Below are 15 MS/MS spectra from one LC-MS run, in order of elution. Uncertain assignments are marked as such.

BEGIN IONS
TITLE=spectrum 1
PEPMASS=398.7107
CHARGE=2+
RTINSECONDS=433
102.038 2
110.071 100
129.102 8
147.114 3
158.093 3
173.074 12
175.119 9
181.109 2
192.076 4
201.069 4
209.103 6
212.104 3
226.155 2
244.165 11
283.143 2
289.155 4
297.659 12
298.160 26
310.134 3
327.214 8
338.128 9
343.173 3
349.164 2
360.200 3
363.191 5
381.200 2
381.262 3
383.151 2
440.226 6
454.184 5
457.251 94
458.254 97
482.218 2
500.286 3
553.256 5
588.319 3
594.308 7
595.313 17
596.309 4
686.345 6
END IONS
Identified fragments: 147.114 = y1, 244.165 = y2, 588.319 = y5, 363.191 = y6++, 209.103 = b2, 383.151 = b3, 454.184 = b4, 553.256 = b5, 129.102 = y1-H2O, 226.155 = y2-H2O, 181.109 = a2, 482.218 = internal-HC[+71.0371]AV, 110.071 = H immonium
Top candidate: AHC[+71.0371]AVPK [75%] or none of these [25%]

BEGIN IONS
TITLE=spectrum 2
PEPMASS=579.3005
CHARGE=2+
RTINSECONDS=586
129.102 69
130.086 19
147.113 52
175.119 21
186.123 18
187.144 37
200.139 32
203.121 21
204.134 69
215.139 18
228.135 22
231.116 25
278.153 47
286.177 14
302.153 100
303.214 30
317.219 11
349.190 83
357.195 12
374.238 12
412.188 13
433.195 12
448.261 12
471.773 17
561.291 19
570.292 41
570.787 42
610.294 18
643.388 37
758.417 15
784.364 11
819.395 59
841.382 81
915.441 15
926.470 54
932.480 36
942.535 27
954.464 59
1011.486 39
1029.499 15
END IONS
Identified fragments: 147.113 = y1, 204.134 = y2, 317.219 = y3, 374.238 = y4, 610.294 = b6, 784.364 = b8, 841.382 = b9, 954.464 = b10, 1011.486 = b11, 129.102 = y1-H2O, 130.086 = y1-NH3, 186.123 = y2-H2O, 412.188 = b9-H2O++, 926.470 = a10, 570.292 = precursor-H2O++, 570.787 = precursor-NH3++, 228.135 = internal-GLG
Top candidate: RLGN[-17.0265]GESSGLGK [35%] or none of these [65%]

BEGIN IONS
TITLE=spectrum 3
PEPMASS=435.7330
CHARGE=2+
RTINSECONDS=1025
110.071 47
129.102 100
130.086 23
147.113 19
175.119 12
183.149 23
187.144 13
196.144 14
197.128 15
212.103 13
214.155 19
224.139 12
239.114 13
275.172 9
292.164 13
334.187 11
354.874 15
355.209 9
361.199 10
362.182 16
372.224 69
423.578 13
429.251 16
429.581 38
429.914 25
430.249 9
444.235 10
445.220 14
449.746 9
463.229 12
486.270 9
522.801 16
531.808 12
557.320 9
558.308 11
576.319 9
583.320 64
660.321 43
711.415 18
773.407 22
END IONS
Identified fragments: 175.119 = y1, 660.321 = y5, 773.407 = y6, 183.149 = a2, 110.071 = H immonium
Top candidate: PLNAYHR [60%] or none of these [40%]

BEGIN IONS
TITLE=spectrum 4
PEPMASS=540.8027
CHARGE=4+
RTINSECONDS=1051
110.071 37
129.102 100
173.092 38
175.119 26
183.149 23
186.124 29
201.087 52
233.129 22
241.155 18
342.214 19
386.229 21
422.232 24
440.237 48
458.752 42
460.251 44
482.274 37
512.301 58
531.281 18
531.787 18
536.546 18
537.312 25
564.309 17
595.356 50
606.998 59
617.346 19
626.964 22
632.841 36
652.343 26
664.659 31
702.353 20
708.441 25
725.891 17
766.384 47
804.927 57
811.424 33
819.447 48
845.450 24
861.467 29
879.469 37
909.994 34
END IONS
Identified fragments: 386.229 = y8++, 564.309 = y11++, 632.841 = y12++, 422.232 = y12+++, 725.891 = y14++, 804.927 = y16++, 861.467 = y17++, 909.994 = y18++, 606.998 = y18+++, 342.214 = b3, 129.102 = y1-H2O, 186.124 = y2-H2O, 536.546 = precursor-NH3++++, 110.071 = H immonium
Top candidate: KNVPLGTSVHNIEIRPGSGGK [90%]

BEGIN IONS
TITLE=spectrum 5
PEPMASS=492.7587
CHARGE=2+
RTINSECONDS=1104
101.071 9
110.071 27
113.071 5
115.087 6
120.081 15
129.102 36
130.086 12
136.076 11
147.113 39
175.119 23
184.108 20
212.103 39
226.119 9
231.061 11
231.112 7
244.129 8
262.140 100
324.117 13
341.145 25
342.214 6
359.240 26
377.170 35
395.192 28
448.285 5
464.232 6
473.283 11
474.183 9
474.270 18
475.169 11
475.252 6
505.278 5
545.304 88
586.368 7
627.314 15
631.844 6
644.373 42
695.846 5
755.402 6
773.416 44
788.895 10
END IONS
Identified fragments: 175.119 = y1, 359.240 = y3, 474.270 = y4, 545.304 = y5, 644.373 = y6, 773.416 = y7, 212.103 = b2, 341.145 = b3, 342.214 = y3-NH3, 755.402 = y7-H2O, 324.117 = b3-NH3, 184.108 = a2
Top candidate: [+26.0157]-ANEVADAIR [80%] or none of these [20%]

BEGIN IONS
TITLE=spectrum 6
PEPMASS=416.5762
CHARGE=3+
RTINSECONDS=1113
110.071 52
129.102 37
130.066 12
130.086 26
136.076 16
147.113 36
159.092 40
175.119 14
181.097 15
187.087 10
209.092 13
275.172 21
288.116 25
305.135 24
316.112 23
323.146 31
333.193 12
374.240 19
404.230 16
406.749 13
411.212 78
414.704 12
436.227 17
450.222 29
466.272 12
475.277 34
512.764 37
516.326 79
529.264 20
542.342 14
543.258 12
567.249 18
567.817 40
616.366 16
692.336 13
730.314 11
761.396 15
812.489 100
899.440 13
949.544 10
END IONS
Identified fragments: 147.113 = y1, 275.172 = y3, 374.240 = y4, 616.366 = y6, 812.489 = y8, 406.749 = y8++, 949.544 = y9, 475.277 = y9++, 567.817 = y11++, 436.227 = b4, 761.396 = b7, 129.102 = y1-H2O, 130.086 = y1-NH3, 466.272 = y9-H2O++, 323.146 = internal-GQH, 110.071 = H immonium
Top candidate: LGQHPVEIVGAK [99%]

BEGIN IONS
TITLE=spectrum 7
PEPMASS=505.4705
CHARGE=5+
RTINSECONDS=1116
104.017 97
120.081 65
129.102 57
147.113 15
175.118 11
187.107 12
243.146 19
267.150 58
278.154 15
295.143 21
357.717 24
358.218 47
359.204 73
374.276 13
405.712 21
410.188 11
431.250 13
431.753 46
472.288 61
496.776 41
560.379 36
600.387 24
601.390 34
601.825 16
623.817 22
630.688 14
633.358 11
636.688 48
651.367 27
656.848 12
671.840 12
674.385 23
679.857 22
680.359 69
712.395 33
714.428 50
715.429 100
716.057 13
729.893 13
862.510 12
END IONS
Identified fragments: 147.113 = y1, 278.154 = y2, 636.688 = y17+++, 674.385 = y18+++, 712.395 = y19+++, 129.102 = y1-H2O
Top candidate: C[+71.0371]DVNISLRPHGQKELGAKVEMK [30%] or none of these [70%]

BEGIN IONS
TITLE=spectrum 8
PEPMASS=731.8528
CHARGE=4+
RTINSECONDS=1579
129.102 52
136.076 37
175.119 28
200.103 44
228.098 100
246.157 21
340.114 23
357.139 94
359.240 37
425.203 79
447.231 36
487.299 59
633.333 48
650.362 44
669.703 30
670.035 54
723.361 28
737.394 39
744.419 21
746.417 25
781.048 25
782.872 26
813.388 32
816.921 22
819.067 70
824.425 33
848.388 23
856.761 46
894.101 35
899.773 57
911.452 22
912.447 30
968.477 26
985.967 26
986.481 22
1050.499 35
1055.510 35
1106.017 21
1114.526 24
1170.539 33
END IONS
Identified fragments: 175.119 = y1, 246.157 = y2, 359.240 = y3, 487.299 = y4, 650.362 = y5, 737.394 = y6, 824.425 = y7, 911.452 = y8, 968.477 = y9, 1055.510 = y10, 1170.539 = y11, 782.872 = y14++, 848.388 = y15++, 912.447 = y16++, 985.967 = y17++, 1050.499 = y18++, 1114.526 = y19++, 781.048 = y20+++, 819.067 = y21+++, 856.761 = y22+++, 899.773 = y23+++, 228.098 = b2, 357.139 = b3, 633.333 = y5-NH3, 447.231 = y8-H2O++, 1106.017 = y19-NH3++, 340.114 = b3-NH3, 200.103 = a2, 136.076 = Y immonium
Top candidate: [+26.0157]-SNEINLQEFKMHEKDSGSSSYQIAR [75%] or none of these [25%]

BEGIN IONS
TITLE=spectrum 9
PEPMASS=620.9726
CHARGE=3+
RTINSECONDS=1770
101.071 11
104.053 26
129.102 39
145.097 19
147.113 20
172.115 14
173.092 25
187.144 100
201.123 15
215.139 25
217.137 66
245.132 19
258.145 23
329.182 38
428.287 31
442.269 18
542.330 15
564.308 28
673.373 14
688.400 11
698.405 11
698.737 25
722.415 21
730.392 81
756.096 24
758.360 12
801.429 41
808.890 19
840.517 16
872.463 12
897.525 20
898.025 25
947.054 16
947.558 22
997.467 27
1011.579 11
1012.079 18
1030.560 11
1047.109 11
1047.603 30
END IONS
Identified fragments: 688.400 = y6, 245.132 = b2, 217.137 = a2, 101.071 = Q immonium, 104.053 = M immonium
Top candidate: MLTPDHFDSQSAELLR selected as M+1 [45%] or MLTPDHFDSQ[+0.9840]SAELLR [5%] or none of these [50%]
Either deamidation, or the instrument picked a heavier isotope.

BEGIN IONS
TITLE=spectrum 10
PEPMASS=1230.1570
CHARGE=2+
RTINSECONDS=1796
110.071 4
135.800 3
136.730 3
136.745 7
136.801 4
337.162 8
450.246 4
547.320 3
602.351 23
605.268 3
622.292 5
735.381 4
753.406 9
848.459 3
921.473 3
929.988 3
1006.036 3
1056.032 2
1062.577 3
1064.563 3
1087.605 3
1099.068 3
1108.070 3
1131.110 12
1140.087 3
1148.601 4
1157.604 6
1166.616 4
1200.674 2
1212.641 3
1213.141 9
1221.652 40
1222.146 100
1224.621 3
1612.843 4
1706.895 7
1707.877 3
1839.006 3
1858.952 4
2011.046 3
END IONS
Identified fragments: 547.320 = y5, 602.351 = y11++, 753.406 = b6, 110.071 = H immonium
Top candidate: MKKDIHPQYNPVVFVDITTGR selected as M+1 [30%] or none of these [70%]

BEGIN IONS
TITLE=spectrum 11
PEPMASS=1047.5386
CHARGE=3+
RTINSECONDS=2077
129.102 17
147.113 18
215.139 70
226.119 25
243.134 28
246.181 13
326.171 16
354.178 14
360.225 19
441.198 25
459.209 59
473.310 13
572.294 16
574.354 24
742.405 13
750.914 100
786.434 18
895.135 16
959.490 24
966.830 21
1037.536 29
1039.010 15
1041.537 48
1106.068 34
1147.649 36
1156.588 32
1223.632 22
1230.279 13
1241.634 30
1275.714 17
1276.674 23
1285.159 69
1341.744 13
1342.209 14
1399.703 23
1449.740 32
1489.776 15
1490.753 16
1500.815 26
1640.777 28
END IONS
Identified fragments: 147.113 = y1, 246.181 = y2, 360.225 = y3, 473.310 = y4, 574.354 = y5, 1147.649 = y10, 1275.714 = y11, 1500.815 = y13, 750.914 = y13++, 786.434 = y14++, 959.490 = y17++, 1037.536 = y19++, 1106.068 = y20++, 1156.588 = y21++, 1241.634 = y23++, 1285.159 = y24++, 1449.740 = y27++, 966.830 = y27+++, 243.134 = b2, 459.209 = b4, 572.294 = b5, 1223.632 = b12, 1640.777 = b16, 129.102 = y1-H2O, 742.405 = y13-NH3++, 326.171 = b3-H2O, 441.198 = b4-H2O, 215.139 = a2, 1041.537 = precursor-H2O+++, 226.119 = internal-PQ, 354.178 = internal-PQQ
Top candidate: EITDISGLTHGVGWCAPQQGTC[+71.0371]KLTLNVK [70%] or none of these [30%]

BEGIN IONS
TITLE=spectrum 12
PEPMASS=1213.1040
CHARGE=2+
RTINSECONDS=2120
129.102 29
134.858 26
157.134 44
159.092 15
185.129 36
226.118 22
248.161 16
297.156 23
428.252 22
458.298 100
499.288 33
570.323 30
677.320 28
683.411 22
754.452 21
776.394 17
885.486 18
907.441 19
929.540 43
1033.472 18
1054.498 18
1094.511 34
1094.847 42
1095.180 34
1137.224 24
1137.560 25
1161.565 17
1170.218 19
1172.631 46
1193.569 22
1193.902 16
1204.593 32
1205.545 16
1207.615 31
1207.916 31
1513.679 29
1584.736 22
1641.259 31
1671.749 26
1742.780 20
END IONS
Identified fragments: 677.320 = y6, 776.394 = y7, 907.441 = y8, 1054.498 = y9, 1513.679 = y13, 1584.736 = y14, 1671.749 = y15, 1742.780 = y16, 185.129 = b2, 428.252 = b4, 499.288 = b5, 570.323 = b6, 683.411 = b7, 754.452 = b8, 157.134 = a2, 1204.593 = precursor-NH3++
Top candidate: ALKDAALASAGC[+71.0371]DIFMVQASESR [70%] or none of these [30%]

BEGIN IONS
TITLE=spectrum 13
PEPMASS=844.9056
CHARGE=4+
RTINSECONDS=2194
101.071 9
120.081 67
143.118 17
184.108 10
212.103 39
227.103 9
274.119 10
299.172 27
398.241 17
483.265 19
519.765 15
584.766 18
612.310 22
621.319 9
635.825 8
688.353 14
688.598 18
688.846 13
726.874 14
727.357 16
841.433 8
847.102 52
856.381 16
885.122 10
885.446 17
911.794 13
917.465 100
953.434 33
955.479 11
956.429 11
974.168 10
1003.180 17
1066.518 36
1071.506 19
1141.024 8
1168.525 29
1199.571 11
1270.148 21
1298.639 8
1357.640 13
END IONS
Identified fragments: 621.319 = y5, 1168.525 = y9, 584.766 = y9++, 1141.024 = y20++, 299.172 = b3, 398.241 = b4, 143.118 = a2, 101.071 = Q immonium, 120.081 = F immonium
Top candidate: GIQVLPEVEMPGHNMALAASYPEFC[+71.0371]CNTKR [35%] or none of these [65%]

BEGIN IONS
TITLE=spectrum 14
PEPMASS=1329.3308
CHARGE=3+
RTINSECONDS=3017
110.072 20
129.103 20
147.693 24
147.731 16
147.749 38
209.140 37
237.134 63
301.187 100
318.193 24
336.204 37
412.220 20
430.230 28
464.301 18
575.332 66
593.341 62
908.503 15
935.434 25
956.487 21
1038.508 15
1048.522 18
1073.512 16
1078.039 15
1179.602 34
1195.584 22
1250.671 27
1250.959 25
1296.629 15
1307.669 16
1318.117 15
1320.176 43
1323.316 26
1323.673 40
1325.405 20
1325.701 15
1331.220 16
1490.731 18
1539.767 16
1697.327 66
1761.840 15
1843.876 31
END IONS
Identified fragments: 301.187 = y3, 430.230 = y4, 935.434 = y9, 1048.522 = y10, 1195.584 = y11, 1323.673 = y12, 956.487 = y18++, 1078.039 = y21++, 1697.327 = y32++, 1761.840 = y33++, 237.134 = b2, 336.204 = b3, 464.301 = b4, 593.341 = b5, 908.503 = b8, 1073.512 = b20++, 1296.629 = b24++, 129.103 = y1-H2O, 412.220 = y4-H2O, 318.193 = b3-H2O, 575.332 = b5-H2O, 209.140 = a2, 1323.316 = precursor-H2O+++, 110.072 = H immonium
Top candidate: HVVKEPFAVVNADDFYGADAFVQ[+0.9840]AAKFLTSTTDEPGK [75%] or none of these [25%]

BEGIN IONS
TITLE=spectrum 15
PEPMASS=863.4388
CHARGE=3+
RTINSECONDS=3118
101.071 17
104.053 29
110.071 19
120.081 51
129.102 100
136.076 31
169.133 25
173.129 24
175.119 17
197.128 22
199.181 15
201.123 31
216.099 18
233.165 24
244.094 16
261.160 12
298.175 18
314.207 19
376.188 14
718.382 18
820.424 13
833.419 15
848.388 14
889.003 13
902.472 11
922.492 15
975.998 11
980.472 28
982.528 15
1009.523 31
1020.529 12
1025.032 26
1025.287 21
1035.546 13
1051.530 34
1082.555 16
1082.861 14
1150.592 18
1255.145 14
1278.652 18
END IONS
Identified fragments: 175.119 = y1, 922.492 = y8, 1035.546 = y9, 1278.652 = y11, 833.419 = b14++, 101.071 = Q immonium, 104.053 = M immonium, 120.081 = F immonium, 136.076 = Y immonium
Top candidate: KYSQEELKTMADQLEAALICFR selected as M+1 [60%] or none of these [40%]

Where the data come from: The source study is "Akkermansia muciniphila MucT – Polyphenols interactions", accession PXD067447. The specimen is from Akkermansia muciniphila ATCC BAA-835. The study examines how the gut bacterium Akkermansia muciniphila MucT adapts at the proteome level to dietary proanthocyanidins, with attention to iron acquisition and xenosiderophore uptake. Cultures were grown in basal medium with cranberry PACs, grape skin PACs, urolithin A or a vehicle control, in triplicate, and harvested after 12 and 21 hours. Recorded for this sample: strain: MucT (ATCC BAA-835); material: cells; medium: basal medium; treatment: vehicle control; time: 12 h. Proteins were digested with trypsin. Fragmentation: HCD; instrument: Orbitrap Exploris 480.